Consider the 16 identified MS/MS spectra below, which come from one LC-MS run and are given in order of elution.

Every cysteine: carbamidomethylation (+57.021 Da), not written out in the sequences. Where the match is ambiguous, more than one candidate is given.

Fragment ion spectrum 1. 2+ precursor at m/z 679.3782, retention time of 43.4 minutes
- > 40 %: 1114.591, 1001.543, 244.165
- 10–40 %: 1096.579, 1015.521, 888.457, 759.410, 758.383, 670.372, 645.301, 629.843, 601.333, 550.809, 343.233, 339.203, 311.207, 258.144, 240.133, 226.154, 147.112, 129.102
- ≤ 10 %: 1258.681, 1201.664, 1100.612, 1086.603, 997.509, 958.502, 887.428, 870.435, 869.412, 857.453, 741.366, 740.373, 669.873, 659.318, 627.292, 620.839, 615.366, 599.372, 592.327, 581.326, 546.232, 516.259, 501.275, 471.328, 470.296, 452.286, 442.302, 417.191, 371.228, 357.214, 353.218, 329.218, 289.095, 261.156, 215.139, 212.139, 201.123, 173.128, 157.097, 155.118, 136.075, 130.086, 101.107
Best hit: VGTVLECQKVPK
Match probability: 99%
Marked peaks: {"101.107": "immonium K", "129.102": "a_2", "130.086": "y_1-NH3", "147.112": "y_1", "157.097": "b_2", "173.128": "TV-CO internal", "201.123": "TV internal", "226.154": "y_2-H2O", "240.133": "b_3-H2O", "244.165": "y_2", "258.144": "b_3", "289.095": "CQ internal", "329.218": "a_4", "339.203": "b_4-H2O", "343.233": "y_3", "357.214": "b_4", "371.228": "GTVL internal", "417.191": "CQK internal", "442.302": "a_5", "452.286": "b_5-H2O", "470.296": "b_5", "471.328": "y_4", "501.275": "y_8²⁺", "516.259": "CQKV internal", "546.232": "ECQK internal", "550.809": "y_9²⁺", "581.326": "b_6-H2O", "592.327": "y_10-H2O²⁺", "601.333": "y_10²⁺", "620.839": "y_11-H2O²⁺", "629.843": "y_11²⁺", "670.372": "precursor-H2O²⁺", "741.366": "b_7-H2O", "759.410": "y_6", "869.412": "b_8-H2O", "887.428": "b_8", "888.457": "y_7", "997.509": "b_9-H2O", "1001.543": "y_8", "1015.521": "b_9", "1086.603": "a_10", "1096.579": "b_10-H2O", "1100.612": "y_9", "1114.591": "b_10", "1201.664": "y_10", "1258.681": "y_11"}

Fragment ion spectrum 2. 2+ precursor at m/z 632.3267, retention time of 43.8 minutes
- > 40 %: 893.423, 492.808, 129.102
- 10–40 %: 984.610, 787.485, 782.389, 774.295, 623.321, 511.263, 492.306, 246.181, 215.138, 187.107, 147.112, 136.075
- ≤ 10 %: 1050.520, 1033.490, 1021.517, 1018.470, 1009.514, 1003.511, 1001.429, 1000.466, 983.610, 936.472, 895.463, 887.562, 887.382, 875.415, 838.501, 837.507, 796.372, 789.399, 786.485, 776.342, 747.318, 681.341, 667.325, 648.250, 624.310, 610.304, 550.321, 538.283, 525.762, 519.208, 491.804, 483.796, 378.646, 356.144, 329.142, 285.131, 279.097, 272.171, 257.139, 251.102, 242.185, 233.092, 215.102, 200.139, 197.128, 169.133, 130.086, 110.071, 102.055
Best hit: ELKPEEYEVK
Match probability: 99%
Marked peaks: {"102.055": "a_1", "129.102": "y_1-H2O", "130.086": "y_1-NH3", "136.075": "immonium Y", "147.112": "y_1", "215.138": "a_2", "246.181": "y_2", "356.144": "PEE internal", "511.263": "y_8²⁺", "519.208": "PEEY internal", "538.283": "y_4", "623.321": "precursor-H2O²⁺", "648.250": "PEEYE internal", "667.325": "y_5", "747.318": "PEEYEV internal", "796.372": "y_6", "875.415": "y_7-H2O", "893.423": "y_7", "1000.466": "b_8-H2O", "1003.511": "y_8-H2O", "1018.470": "b_8", "1021.517": "y_8"}
Another precursor seems to contribute: HFGCQSGINITASHNPR (3+), giving y_2 272.171, b_2 285.131, y_5 610.304, y_6 681.341, b_7 774.295, y_7 782.389, b_8 887.382, b_9 1001.429, y_9 1009.514

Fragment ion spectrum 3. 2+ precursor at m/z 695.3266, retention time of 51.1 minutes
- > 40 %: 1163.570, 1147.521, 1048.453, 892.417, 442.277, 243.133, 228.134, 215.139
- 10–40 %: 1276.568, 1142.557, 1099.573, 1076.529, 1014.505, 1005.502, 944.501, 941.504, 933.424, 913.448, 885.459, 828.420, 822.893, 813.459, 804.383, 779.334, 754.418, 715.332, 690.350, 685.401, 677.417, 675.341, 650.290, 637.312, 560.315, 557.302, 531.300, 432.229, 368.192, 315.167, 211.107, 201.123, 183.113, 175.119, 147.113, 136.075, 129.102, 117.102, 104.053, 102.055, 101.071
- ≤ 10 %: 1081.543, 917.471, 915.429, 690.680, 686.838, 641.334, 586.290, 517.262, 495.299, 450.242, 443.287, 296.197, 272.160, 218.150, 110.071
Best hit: IEVDEEDNSALR
Match probability: 99%
Marked peaks: {"102.055": "immonium E", "175.119": "y_1", "215.139": "a_2", "243.133": "b_2", "272.160": "SAL internal", "560.315": "y_5", "675.341": "y_6", "804.383": "y_7", "933.424": "y_8", "1048.453": "y_9", "1147.521": "y_10", "1276.568": "y_11"}
Another precursor seems to contribute: GVRQEALMEQMQKDPAVR (3+), giving y_4 442.277, y_5 557.302, b_6 641.334, y_6 685.401, b_7 754.418, y_7 813.459, b_8 885.459, y_8 944.501, b_9 1014.505, b_10 1142.557

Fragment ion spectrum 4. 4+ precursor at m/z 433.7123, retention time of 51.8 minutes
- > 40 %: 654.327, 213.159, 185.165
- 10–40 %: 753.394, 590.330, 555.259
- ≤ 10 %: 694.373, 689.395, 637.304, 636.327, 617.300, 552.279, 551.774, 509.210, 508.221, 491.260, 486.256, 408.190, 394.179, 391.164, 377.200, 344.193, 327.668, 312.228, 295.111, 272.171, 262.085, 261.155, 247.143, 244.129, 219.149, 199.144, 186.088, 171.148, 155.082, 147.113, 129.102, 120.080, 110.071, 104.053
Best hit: EAIANMMGDKYVHPR
Match probability: 90%
Marked peaks: {"104.053": "immonium M", "110.071": "immonium H", "272.171": "y_2", "327.668": "y_5-NH3²⁺", "486.256": "y_8²⁺", "551.774": "y_9²⁺", "552.279": "y_9²⁺ isotope", "617.300": "y_10²⁺", "654.327": "y_5-NH3"}
Another precursor seems to contribute: LVVFM(+15.99)NK (2+), giving y_1 147.113, b_2 213.159, y_2 261.155, b_3 312.228, y_3 408.190, y_4 555.259, y_6 753.394

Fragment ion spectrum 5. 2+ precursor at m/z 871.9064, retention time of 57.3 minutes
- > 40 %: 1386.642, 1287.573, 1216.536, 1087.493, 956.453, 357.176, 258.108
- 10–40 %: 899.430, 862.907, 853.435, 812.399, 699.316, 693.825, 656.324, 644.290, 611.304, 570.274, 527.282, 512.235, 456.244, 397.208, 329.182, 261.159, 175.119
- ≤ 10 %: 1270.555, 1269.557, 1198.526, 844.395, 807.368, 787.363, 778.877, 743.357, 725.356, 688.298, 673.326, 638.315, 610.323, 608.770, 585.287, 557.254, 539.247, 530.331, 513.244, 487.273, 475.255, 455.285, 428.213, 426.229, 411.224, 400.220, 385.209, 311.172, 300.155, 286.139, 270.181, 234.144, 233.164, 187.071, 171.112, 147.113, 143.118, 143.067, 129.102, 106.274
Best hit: ADAVVAEMGSLEGSNHR
Match probability: 99%
Marked peaks: {"143.118": "AV-CO internal", "171.112": "AV internal", "175.119": "y_1", "187.071": "b_2", "258.108": "b_3", "270.181": "AVV internal", "286.139": "DAV internal", "300.155": "VAE internal", "329.182": "a_4", "357.176": "b_4", "385.209": "DAVV internal", "456.244": "b_5", "527.282": "b_6", "570.274": "y_5", "608.770": "y_11²⁺", "638.315": "b_7-H2O", "644.290": "y_12²⁺", "656.324": "b_7", "693.825": "y_13²⁺", "699.316": "y_6", "743.357": "y_14²⁺", "778.877": "y_15²⁺", "787.363": "b_8", "812.399": "y_7", "862.907": "precursor-H2O²⁺", "899.430": "y_8", "956.453": "y_9", "1087.493": "y_10", "1198.526": "y_11-H2O", "1216.536": "y_11", "1269.557": "y_12-H2O", "1270.555": "y_12-NH3", "1287.573": "y_12", "1386.642": "y_13"}

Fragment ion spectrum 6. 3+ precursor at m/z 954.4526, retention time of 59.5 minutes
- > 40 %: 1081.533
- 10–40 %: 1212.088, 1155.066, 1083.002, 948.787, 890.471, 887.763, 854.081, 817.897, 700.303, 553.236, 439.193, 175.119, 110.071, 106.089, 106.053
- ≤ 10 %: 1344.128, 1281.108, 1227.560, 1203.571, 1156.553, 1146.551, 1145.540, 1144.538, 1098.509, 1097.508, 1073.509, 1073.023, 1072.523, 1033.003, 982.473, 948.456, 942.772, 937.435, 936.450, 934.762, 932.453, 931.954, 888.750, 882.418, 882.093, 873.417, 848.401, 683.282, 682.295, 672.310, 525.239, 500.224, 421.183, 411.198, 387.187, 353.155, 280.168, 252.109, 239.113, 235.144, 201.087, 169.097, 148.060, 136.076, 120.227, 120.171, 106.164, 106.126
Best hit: AETHNFPTTVEPFNGASTGTGGEIRDR
Match probability: 90%
Marked peaks: {"110.071": "immonium H", "175.119": "y_1", "201.087": "b_2", "239.113": "TH internal", "252.109": "HN internal", "280.168": "y_4²⁺", "353.155": "THN internal", "411.198": "a_4", "421.183": "b_4-H2O", "439.193": "b_4", "500.224": "b_9²⁺", "525.239": "a_5", "553.236": "b_5", "672.310": "a_6", "682.295": "b_6-H2O", "683.282": "b_6-NH3", "700.303": "b_6", "817.897": "y_16²⁺", "848.401": "b_16-H2O²⁺", "854.081": "y_24³⁺", "873.417": "y_17-H2O²⁺", "882.418": "y_17²⁺", "887.763": "y_25³⁺", "931.954": "y_18²⁺", "932.453": "y_18²⁺ isotope", "948.456": "precursor-H2O³⁺", "948.787": "precursor-NH3³⁺", "982.473": "y_19²⁺", "1033.003": "y_20²⁺", "1072.523": "y_21-H2O²⁺", "1073.023": "y_21-NH3²⁺", "1081.533": "y_21²⁺", "1098.509": "b_10", "1146.551": "y_22-NH3²⁺", "1155.066": "y_22²⁺", "1203.571": "y_23-NH3²⁺", "1212.088": "y_23²⁺", "1227.560": "b_11", "1344.128": "b_26²⁺"}

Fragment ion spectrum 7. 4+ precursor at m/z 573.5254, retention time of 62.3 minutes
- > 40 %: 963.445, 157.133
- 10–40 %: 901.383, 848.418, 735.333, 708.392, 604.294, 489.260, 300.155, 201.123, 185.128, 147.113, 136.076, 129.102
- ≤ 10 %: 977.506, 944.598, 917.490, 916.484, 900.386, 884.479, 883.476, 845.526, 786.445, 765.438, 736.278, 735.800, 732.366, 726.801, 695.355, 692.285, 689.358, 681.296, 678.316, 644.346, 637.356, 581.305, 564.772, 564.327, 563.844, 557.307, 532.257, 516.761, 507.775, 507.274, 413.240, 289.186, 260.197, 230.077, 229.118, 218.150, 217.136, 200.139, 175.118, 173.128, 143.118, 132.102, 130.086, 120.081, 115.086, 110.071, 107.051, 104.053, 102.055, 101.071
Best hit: KQWAEENEHACSLADYVIK
Match probability: 90%
Marked peaks: {"101.071": "immonium Q", "102.055": "immonium E", "110.071": "immonium H", "120.081": "b_2-H2O²⁺", "129.102": "y_1-H2O", "130.086": "y_1-NH3", "136.076": "immonium Y", "147.113": "y_1", "260.197": "y_2", "637.356": "y_5", "692.285": "b_11²⁺", "708.392": "y_6", "726.801": "b_12-H2O²⁺", "735.800": "b_12²⁺"}
Another precursor seems to contribute: AIDLMDEAAAK (2+), giving b_2 185.128, y_2 218.150, y_3 289.186, b_3 300.155, b_4 413.240, y_6 604.294, y_7 735.333, y_8 848.418, y_9 963.445

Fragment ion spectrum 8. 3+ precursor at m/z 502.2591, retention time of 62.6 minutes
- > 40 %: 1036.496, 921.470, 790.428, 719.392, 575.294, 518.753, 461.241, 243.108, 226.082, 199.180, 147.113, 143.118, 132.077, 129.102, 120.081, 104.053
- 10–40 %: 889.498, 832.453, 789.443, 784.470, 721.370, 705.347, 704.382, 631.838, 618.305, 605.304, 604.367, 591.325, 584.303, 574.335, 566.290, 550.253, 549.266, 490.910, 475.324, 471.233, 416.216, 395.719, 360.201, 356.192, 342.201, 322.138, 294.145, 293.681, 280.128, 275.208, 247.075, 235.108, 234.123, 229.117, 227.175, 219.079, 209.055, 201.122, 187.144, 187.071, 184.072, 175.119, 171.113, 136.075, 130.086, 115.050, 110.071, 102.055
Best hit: NQLIDMADESLKK
Match probability: 99%
Marked peaks: {"102.055": "immonium E", "104.053": "immonium M", "129.102": "y_1-H2O", "130.086": "y_1-NH3", "147.113": "y_1", "187.071": "AD internal", "199.180": "LI-CO internal", "201.122": "SL internal", "219.079": "DM-CO internal", "226.082": "b_2-NH3", "227.175": "LI internal", "229.117": "ID internal", "243.108": "b_2", "247.075": "DM internal", "275.208": "y_2", "293.681": "y_5-H2O²⁺", "342.201": "LID internal", "356.192": "b_3", "360.201": "y_6²⁺", "395.719": "y_7²⁺", "461.241": "y_8²⁺", "475.324": "y_4", "518.753": "y_9²⁺", "566.290": "b_5-H2O", "575.294": "y_10²⁺", "584.303": "b_5", "604.367": "y_5", "631.838": "y_11²⁺", "719.392": "y_6", "790.428": "y_7", "921.470": "y_8", "1036.496": "y_9"}

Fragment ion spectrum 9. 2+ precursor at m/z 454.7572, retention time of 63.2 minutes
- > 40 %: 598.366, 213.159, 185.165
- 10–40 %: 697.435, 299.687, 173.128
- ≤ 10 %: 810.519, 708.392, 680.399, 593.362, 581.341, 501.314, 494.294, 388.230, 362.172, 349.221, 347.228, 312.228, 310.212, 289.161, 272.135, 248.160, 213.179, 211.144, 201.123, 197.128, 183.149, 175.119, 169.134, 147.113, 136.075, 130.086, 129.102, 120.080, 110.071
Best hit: SLDVFVTK
Match probability: 90%
Marked peaks: {"120.080": "immonium F", "129.102": "y_1-H2O", "130.086": "y_1-NH3", "147.113": "y_1", "173.128": "a_2", "201.123": "b_2", "248.160": "y_2", "347.228": "y_3", "494.294": "y_4", "593.362": "y_5", "708.392": "y_6"}
Another precursor seems to contribute: VIVPLVNR (2+), giving y_1 175.119, b_2 213.159, y_2 289.161, b_3 312.228, y_3 388.230, y_4 501.314, y_5 598.366, y_6 697.435, y_7 810.519

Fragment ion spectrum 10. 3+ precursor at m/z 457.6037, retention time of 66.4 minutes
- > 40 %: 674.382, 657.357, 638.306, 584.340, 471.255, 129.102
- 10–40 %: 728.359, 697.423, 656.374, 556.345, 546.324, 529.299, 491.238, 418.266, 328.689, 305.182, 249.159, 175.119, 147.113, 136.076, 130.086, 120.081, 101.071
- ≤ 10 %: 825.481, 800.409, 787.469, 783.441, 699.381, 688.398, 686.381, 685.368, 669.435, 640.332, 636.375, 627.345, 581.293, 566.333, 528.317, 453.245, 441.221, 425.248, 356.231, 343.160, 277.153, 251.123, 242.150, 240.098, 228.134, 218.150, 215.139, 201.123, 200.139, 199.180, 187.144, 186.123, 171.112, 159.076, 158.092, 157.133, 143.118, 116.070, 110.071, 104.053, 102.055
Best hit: KGGIDLLQQISAK
Match probability: 99%
Marked peaks: {"101.071": "immonium Q", "129.102": "y_1-H2O", "130.086": "y_1-NH3", "143.118": "GI-CO internal", "147.113": "y_1", "159.076": "SA internal", "171.112": "GI internal", "186.123": "b_2", "200.139": "y_2-H2O", "201.123": "y_2-NH3", "218.150": "y_2", "228.134": "GGI internal", "242.150": "LQ internal", "305.182": "y_3", "328.689": "y_6-H2O²⁺", "343.160": "GGID internal", "356.231": "b_4", "418.266": "y_4", "453.245": "b_5-H2O", "471.255": "b_5", "528.317": "y_5-H2O", "529.299": "y_5-NH3", "546.324": "y_5", "556.345": "a_6", "566.333": "b_6-H2O", "584.340": "b_6", "656.374": "y_6-H2O", "657.357": "y_6-NH3", "674.382": "y_6", "697.423": "b_7", "787.469": "y_7", "825.481": "b_8"}

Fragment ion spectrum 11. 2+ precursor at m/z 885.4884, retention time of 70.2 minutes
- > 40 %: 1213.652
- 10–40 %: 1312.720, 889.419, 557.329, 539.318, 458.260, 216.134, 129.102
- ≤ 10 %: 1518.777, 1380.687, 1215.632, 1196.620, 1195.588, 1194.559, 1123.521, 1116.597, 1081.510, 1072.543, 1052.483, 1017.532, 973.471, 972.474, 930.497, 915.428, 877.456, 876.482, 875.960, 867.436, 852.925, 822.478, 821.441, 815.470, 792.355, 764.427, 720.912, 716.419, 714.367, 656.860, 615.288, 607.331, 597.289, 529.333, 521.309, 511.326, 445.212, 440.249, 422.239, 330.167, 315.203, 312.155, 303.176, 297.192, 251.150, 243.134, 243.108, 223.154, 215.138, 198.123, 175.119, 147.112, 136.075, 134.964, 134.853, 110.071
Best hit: ELSKVPVSDVTQALAGR
Match probability: 99%
Marked peaks: {"175.119": "y_1", "198.123": "SK-H2O internal", "215.138": "a_2", "216.134": "SK internal", "243.134": "b_2", "297.192": "SKV-H2O internal", "303.176": "y_3", "312.155": "b_3-H2O", "315.203": "SKV internal", "330.167": "b_3", "440.249": "b_4-H2O", "458.260": "b_4", "529.333": "a_5", "539.318": "b_5-H2O", "557.329": "b_5", "607.331": "y_12²⁺", "656.860": "y_13²⁺", "720.912": "y_14²⁺", "764.427": "y_15²⁺", "815.470": "y_8", "822.478": "b_8-H2O", "876.482": "precursor-H2O²⁺", "930.497": "y_9", "1017.532": "y_10", "1116.597": "y_11", "1196.620": "y_12-NH3", "1213.652": "y_12", "1312.720": "y_13"}
Another precursor seems to contribute: LADDTVVTGTNQENAAYPSGLCAER (3+), giving b_7 714.367, y_8 889.419, y_9 1052.483, y_10 1123.521, y_11 1194.559

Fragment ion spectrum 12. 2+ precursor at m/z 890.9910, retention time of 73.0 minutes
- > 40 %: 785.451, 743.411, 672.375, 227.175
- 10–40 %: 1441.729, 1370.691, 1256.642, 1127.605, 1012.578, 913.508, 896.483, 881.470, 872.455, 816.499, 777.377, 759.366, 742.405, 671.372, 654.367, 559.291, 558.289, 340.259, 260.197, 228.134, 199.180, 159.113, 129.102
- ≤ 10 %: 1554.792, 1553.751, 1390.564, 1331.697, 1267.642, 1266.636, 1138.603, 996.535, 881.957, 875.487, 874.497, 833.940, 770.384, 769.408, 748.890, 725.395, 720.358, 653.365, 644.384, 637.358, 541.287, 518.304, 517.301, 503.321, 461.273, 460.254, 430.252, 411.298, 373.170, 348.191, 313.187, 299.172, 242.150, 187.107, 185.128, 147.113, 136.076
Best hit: LLIANEDVQPGQGSVLK
Match probability: 99%
Marked peaks: {"129.102": "y_1-H2O", "147.113": "y_1", "159.113": "SV-CO internal", "185.128": "IA internal", "187.107": "SV internal", "199.180": "a_2", "227.175": "b_2", "228.134": "VQ internal", "260.197": "y_2", "299.172": "IAN internal", "340.259": "b_3", "411.298": "b_4", "503.321": "y_5", "637.358": "b_6-NH3", "671.372": "y_7-NH3", "769.408": "b_7", "785.451": "y_8", "896.483": "y_9-NH3", "913.508": "y_9", "996.535": "b_9", "1012.578": "y_10", "1127.605": "y_11", "1256.642": "y_12", "1370.691": "y_13", "1441.729": "y_14"}

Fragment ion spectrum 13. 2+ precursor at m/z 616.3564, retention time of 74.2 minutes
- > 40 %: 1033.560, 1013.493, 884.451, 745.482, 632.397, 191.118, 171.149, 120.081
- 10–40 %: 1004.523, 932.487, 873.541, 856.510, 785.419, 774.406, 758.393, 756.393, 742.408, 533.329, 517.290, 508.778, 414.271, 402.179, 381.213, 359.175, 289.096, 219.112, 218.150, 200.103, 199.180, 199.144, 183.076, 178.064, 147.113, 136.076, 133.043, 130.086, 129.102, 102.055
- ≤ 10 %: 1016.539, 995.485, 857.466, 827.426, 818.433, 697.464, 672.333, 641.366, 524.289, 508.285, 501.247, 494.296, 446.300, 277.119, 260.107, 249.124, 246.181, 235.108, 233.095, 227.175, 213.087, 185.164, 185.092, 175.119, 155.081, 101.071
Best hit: VVCQIVSSLVK
Match probability: 99%
Marked peaks: {"101.071": "immonium Q", "129.102": "y_1-H2O", "130.086": "y_1-NH3", "133.043": "immonium C(cam)", "147.113": "y_1", "171.149": "a_2", "199.144": "b_2", "246.181": "y_2", "359.175": "b_3", "402.179": "CQI internal", "446.300": "y_4", "501.247": "VCQI internal", "508.285": "y_9-H2O²⁺", "508.778": "y_9-NH3²⁺", "517.290": "y_9²⁺", "533.329": "y_5", "632.397": "y_6", "745.482": "y_7", "856.510": "y_8-NH3", "873.541": "y_8", "1016.539": "y_9-NH3"}
Another precursor seems to contribute: AFEGADFIYAK (2+), giving y_2 218.150, b_2 219.112, y_3 381.213, y_4 494.296, y_5 641.366, y_6 756.393, y_7 827.426, y_8 884.451, y_9 1013.493

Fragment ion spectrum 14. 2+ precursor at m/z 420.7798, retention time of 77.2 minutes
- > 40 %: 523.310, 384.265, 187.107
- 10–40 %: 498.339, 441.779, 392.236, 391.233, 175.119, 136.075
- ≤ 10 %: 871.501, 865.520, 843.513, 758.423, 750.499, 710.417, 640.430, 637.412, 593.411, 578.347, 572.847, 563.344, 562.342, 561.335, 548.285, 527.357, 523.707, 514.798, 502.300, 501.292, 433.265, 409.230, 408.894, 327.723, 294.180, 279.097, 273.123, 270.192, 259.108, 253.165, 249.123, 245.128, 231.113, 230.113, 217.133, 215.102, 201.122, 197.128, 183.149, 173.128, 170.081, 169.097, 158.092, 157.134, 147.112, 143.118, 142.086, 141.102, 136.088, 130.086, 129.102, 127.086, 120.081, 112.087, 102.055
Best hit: SLLPIGLK
Match probability: 90%
Marked peaks: {"129.102": "y_1-H2O", "130.086": "y_1-NH3", "147.112": "y_1", "173.128": "a_2", "201.122": "b_2", "527.357": "y_5", "563.344": "b_6-H2O", "640.430": "y_6"}

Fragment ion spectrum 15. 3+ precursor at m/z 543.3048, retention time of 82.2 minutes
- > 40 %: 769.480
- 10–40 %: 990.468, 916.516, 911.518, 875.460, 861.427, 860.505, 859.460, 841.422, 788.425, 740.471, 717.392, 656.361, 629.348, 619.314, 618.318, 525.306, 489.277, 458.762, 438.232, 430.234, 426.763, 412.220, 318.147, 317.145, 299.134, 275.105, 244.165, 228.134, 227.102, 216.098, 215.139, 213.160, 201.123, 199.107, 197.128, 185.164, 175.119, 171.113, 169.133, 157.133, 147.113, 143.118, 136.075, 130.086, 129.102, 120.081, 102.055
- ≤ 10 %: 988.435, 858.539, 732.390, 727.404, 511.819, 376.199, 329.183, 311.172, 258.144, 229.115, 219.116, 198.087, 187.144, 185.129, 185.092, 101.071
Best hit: IKDDAIIAAVELSNR
Match probability: 90%
Marked peaks: {"102.055": "immonium E", "175.119": "y_1", "376.199": "y_3", "430.234": "y_8²⁺", "489.277": "y_4", "618.318": "y_5", "656.361": "b_6", "717.392": "y_6", "727.404": "b_14²⁺", "788.425": "y_7", "859.460": "y_8", "911.518": "b_9"}

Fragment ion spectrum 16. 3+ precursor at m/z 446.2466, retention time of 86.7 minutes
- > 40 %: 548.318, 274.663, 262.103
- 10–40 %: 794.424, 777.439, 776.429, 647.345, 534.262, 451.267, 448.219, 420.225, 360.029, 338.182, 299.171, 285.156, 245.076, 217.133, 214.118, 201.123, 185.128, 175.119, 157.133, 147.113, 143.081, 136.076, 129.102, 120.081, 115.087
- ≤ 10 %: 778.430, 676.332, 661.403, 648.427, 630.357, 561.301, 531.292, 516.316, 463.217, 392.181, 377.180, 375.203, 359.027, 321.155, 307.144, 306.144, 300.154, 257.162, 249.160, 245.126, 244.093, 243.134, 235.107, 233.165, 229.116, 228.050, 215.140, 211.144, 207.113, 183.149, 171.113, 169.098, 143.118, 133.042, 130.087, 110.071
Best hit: AAAAYLDIPLYR
Match probability: 99%
Marked peaks: {"115.087": "a_2", "136.076": "immonium Y", "143.081": "b_2", "175.119": "y_1", "214.118": "b_3", "257.162": "a_4", "274.663": "y_4²⁺", "285.156": "b_4", "306.144": "AAY internal", "321.155": "y_2-NH3", "338.182": "y_2", "377.180": "AAAY internal", "392.181": "YLD internal", "420.225": "a_5", "448.219": "b_5", "451.267": "y_3", "463.217": "AYLD internal", "531.292": "y_4-NH3", "548.318": "y_4", "561.301": "b_6", "661.403": "y_5", "676.332": "b_7", "776.429": "y_6"}

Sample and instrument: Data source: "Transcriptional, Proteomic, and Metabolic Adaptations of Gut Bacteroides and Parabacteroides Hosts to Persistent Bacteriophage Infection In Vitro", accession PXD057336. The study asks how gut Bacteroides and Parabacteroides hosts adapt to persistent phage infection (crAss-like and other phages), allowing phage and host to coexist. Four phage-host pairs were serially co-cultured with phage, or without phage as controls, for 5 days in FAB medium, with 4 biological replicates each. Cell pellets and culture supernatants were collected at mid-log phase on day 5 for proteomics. Digestion: trypsin. Spectra were recorded on Orbitrap Exploris 480 using HCD fragmentation.